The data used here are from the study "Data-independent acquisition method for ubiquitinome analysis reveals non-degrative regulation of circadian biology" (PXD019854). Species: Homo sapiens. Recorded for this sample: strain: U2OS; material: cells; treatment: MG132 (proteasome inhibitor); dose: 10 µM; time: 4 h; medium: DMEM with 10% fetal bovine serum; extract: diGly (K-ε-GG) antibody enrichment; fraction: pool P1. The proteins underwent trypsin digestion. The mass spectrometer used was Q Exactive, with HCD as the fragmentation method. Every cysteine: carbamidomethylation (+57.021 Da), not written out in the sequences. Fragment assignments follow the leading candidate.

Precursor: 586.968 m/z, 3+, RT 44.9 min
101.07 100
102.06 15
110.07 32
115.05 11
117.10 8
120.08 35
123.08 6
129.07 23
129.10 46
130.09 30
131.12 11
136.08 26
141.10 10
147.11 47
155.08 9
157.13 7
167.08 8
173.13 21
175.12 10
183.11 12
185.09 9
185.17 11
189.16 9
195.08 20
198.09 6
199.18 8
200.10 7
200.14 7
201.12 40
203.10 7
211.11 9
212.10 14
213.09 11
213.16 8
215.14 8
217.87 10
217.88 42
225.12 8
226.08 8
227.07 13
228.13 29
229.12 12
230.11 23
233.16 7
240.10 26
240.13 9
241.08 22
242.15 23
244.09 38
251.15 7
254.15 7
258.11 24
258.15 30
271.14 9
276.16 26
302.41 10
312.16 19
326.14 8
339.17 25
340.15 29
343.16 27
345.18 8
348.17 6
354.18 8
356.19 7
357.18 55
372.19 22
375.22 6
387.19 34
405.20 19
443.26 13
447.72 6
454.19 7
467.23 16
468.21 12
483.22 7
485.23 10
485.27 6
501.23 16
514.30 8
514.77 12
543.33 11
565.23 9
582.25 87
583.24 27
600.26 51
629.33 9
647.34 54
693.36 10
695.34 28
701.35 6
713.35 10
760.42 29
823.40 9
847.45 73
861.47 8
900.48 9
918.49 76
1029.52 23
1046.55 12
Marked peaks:
* 147.11 = y1
* 276.16 = y2
* 405.20 = y3
* 203.10 = y3(2+)
* 647.34 = y4
* 760.42 = y5
* 847.45 = y6
* 918.49 = y7
* 1046.55 = y8
* 258.11 = b2
* 357.18 = b3
* 485.23 = b4
* 600.26 = b5
* 713.35 = b6
* 129.10 = y1-H2O
* 130.09 = y1-NH3
* 258.15 = y2-H2O
* 387.19 = y3-H2O
* 629.33 = y4-H2O
* 900.48 = y7-H2O
* 1029.52 = y8-NH3
* 514.77 = y8-H2O(2+)
* 693.36 = y11-NH3(2+)
* 240.10 = b2-H2O
* 241.08 = b2-NH3
* 339.17 = b3-H2O
* 340.15 = b3-NH3
* 467.23 = b4-H2O
* 468.21 = b4-NH3
* 582.25 = b5-H2O
* 583.24 = b5-NH3
* 695.34 = b6-H2O
* 823.40 = b7-H2O
* 101.07 = a1
* 230.11 = a2
* 173.13 = internal SL-CO
* 183.11 = internal SL-H2O
* 200.10 = internal QA
* 200.14 = internal VQ-CO
* 201.12 = internal SL
* 211.11 = internal EV-H2O
* 228.13 = internal VQ
* 229.12 = internal EV
* 242.15 = internal LQ
* 244.09 = internal QD
* 343.16 = internal VQD
* 354.18 = internal K[+114.0429]E-H2O
* 372.19 = internal K[+114.0429]E
* 443.26 = internal SLK[+114.0429]
* 483.22 = internal K[+114.0429]EE-H2O
* 485.27 = internal LK[+114.0429]E
* 501.23 = internal K[+114.0429]EE
* 514.30 = internal ASLK[+114.0429]
* 102.06 = imm. E
Candidate: QEVQDLQASLK[+114.0429]EEK
Reliability: 0.99
Next best: n/a
PTMs: a diglycine remnant of ubiquitin on K11
Calculated monoisotopic mass: 1757.8796 Da
Intensity explained: 73%
Backbone bonds with an ion: 12 of 13
Taxon: Homo sapiens
Observed mass: 1757.882 Da